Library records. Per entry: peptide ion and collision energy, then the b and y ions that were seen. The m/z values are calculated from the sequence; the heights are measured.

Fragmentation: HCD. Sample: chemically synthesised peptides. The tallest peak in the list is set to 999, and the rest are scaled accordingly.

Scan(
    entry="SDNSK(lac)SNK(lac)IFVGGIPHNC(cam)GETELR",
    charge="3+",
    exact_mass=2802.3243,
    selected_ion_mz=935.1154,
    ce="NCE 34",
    mz_values=[175.119, 203.066, 288.203, 317.109, 404.141, 518.293, 604.257, 704.357, 1005.448, 1382.648, 1439.670],
    intensity_values=[999, 347, 560, 355, 376, 353, 182, 319, 422, 227, 199],
    label=["y1", "b2", "y2", "b3", "b4", "y4", "b5", "y6", "b8", "y12", "y13"]
)

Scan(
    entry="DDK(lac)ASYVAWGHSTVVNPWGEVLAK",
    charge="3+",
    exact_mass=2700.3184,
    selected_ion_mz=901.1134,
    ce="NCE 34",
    mz_values=[147.113, 218.150, 231.061, 331.234, 430.302, 431.177, 450.253, 502.214, 559.345, 589.246, 616.366, 768.912, 797.423, 802.446, 851.378, 890.462, 899.499, 925.981, 975.515, 1013.541, 1043.487, 1057.047, 1100.563, 1112.610, 1136.081, 1211.678, 1312.726, 1399.758, 1536.817, 1593.838, 1779.918],
    intensity_values=[136, 230, 78, 194, 142, 999, 89, 145, 32, 35, 213, 76, 57, 82, 41, 71, 515, 117, 32, 241, 20, 55, 132, 173, 104, 45, 88, 145, 51, 89, 26],
    label=["y1", "y2", "b2", "y3", "y4", "b3", "y8++", "b4", "y5", "b5", "y6", "y14++", "y15++", "y7", "b7", "y16++", "y8", "y17++", "y18++", "y9", "b18++", "y19++", "y20++", "y10", "y21++", "y11", "y12", "y13", "y14", "y15", "y16"]
)

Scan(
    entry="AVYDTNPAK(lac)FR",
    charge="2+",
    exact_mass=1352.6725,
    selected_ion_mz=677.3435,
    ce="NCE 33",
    mz_values=[171.113, 175.119, 322.187, 334.176, 345.700, 402.722, 449.203, 510.759, 522.303, 550.251, 593.341, 664.294, 690.393, 804.436, 905.484, 1020.511, 1032.500, 1183.574],
    intensity_values=[178, 150, 115, 24, 98, 7, 24, 5, 64, 24, 68, 7, 999, 294, 384, 396, 6, 455],
    label=["b2", "y1", "y2", "b3", "y5++", "y6++", "b4", "y8++", "y3", "b5", "y4", "b6", "y5", "y6", "y7", "y8", "b9", "y9"]
)

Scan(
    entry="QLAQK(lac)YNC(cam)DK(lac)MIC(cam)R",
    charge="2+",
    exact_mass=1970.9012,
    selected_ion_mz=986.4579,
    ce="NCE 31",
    mz_values=[175.119, 242.150, 313.187, 441.246, 584.749, 597.266, 641.362, 779.390, 804.425, 1168.491, 1331.554],
    intensity_values=[611, 971, 999, 483, 50, 51, 229, 21, 26, 882, 34],
    label=["y1", "b2", "b3", "b4", "y8++", "b9++", "b5", "y5", "b6", "y8", "y9"]
)

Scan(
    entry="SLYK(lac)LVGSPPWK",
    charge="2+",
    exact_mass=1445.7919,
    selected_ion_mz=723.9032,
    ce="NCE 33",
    mz_values=[147.113, 201.123, 364.187, 430.245, 509.284, 527.298, 564.303, 614.330, 671.351, 770.420, 883.504, 1083.620, 1246.683],
    intensity_values=[187, 315, 274, 122, 58, 999, 135, 127, 373, 333, 346, 225, 69],
    label=["y1", "b2", "b3", "y3", "b9++", "y4", "b4", "y5", "y6", "y7", "y8", "y9", "y10"]
)

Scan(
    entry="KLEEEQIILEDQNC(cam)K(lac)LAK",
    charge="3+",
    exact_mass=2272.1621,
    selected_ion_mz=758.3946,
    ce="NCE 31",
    mz_values=[147.113, 218.150, 242.186, 331.234, 379.190, 435.732, 645.822, 691.381, 734.880, 757.373, 805.424, 870.457, 971.975, 983.541, 1096.625, 1340.694, 1582.796],
    intensity_values=[999, 243, 64, 166, 265, 80, 263, 39, 53, 327, 22, 743, 25, 444, 92, 61, 18],
    label=["y1", "y2", "b2", "y3", "b6++", "b7++", "y10++", "y5", "b12++", "b6", "y6", "b7", "b15++", "b8", "b9", "b11", "b13"]
)